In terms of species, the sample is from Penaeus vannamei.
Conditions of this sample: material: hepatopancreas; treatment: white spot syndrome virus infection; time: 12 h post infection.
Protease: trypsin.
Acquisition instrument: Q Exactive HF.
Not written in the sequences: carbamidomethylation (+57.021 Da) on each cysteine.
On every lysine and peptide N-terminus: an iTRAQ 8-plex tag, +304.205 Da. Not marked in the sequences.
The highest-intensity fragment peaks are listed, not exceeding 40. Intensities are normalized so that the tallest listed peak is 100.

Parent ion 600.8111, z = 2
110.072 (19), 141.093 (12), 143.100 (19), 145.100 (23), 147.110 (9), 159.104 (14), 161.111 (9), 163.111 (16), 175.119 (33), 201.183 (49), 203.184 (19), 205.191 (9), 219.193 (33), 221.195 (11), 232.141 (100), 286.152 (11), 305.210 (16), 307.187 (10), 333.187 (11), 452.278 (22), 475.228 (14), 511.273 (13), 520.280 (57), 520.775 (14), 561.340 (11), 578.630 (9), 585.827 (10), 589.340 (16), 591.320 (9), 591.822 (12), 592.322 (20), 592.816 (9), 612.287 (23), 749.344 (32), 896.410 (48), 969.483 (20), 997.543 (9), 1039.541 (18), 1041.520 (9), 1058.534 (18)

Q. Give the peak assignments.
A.
110.07,immonium H
175.12,y1
232.14,y2
452.28,b1
475.23,y5
561.34,a2
589.34,b2
612.29,y6
749.34,y7
969.48,b6

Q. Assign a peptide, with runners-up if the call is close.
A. {"FHHAGDGR": "fairly confident, 95%"}

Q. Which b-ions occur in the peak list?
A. b1, b2 and b6.

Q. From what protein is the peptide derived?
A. Integrin beta (C7M84_015801, A0A3R7QFX7), residues 283 to 290 (not unique: other genes encoding it, 1).

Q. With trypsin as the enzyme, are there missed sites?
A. Zero.